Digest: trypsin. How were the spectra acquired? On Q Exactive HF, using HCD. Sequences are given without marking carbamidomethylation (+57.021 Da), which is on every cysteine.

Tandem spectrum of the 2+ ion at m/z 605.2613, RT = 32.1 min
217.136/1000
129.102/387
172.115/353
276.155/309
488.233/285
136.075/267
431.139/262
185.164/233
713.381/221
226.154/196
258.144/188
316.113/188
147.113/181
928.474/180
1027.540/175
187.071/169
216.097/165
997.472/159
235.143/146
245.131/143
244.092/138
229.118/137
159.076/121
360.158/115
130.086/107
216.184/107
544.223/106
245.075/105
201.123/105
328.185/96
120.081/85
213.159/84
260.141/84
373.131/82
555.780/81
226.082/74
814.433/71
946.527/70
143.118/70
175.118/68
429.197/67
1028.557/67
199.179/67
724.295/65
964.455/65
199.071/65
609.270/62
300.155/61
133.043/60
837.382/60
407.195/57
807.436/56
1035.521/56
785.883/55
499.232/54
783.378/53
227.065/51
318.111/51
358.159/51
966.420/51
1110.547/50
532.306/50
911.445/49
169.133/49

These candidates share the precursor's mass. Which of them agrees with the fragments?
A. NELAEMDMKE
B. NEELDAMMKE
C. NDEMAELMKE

Candidate B.

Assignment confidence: confident
Annotated peaks: 276.155 = y2, 258.144 = y2-18, 216.097 = a2, 244.092 = b2, 373.131 = b3, 226.082 = b2-18, 724.295 = y6, 609.270 = y5, 837.382 = y7, 407.195 = y3, 227.065 = b2-17, 966.420 = y8